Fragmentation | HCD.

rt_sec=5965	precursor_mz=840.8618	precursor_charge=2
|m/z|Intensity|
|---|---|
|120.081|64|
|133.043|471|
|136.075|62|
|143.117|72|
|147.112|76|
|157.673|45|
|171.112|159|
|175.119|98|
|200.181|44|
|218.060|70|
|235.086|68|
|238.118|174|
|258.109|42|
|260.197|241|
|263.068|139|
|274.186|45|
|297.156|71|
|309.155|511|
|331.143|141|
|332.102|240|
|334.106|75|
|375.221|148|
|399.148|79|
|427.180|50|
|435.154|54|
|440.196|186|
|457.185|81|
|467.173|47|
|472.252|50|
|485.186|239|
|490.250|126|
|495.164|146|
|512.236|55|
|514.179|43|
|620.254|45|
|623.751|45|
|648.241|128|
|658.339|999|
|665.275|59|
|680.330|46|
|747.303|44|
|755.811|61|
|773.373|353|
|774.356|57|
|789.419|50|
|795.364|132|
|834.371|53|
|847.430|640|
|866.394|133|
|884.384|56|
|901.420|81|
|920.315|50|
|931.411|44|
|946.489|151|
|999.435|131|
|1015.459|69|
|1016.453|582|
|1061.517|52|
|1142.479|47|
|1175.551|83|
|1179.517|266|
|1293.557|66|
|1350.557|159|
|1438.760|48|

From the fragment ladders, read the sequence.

Given a precursor m/z of 840.8618 and a charge of 2+, the neutral mass equals 1679.709 Da.

y ladder, starting at 19.018 for water plus a proton, read from the C-terminus:
y1 147.112: +128.094 = K
y2 260.197: +113.085 = L/I
y3 375.221: +115.024 = D
y4 490.250: +115.029 = D
y6 658.339: +168.089 = a gap consistent with A + P
y7 773.373: +115.034 = D
y8 901.420: +128.047 = Q
y9 1016.453: +115.033 = possibly D
y10 1179.517: +163.064 = Y
y11 1293.557: +114.040 = N
Between the last y ion and the whole peptide (MH+): 387.16 = a stretch that the mass alone does not identify

The b-ion series, read from the N-terminus, with a start of 1.007 (one proton):
b2 171.112: +170.105 = a gap consistent with A + V, or G + L/I
b3 331.143: +160.031 = C(+57.02)
b ion 665.275: +334.132 = a stretch that the mass alone does not identify

Given the precursor mass, the b ion at 331.143 and the y ion at 1293.557 break bonds that are 57.02 apart: G

Putting the steps together: [170.105]C[+57.0215]GNY[115.033]QD[168.089]DDLK. This is not a full sequence. I and L are not distinguished.

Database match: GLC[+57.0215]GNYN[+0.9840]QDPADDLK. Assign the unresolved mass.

The gap of 170.105 is GL, calculated 170.106.
The gap of 115.033 is N[+0.9840], calculated 115.027.
The gap of 168.089 is PA, calculated 168.090.
Total: 1679.710 Da calculated, 1679.709 Da from the precursor.

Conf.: 85%
Also possible: GLC[+57.0215]GNYNQ[+0.9840]DPADDLK, probability 10%
Matched peaks (top candidate):
658.339 y6
1016.453 y9
133.043 imm(C(cam))
773.373 y7
1179.517 y10
260.197 y2
332.102 int C[+57.0215]GN
485.186 b5-NH3
171.112 b2
375.221 y3
495.164 int C[+57.0215]GNY
331.143 b3
999.435 y9-NH3
648.241 b6-NH3
490.250 y4
901.420 y8
399.148 int DPAD
147.112 y1
143.117 a2
218.060 int C[+57.0215]G
1293.557 y11
136.075 imm(Y)
755.811 y13²⁺
665.275 b6
512.236 int PADDL
747.303 y13-NH3²⁺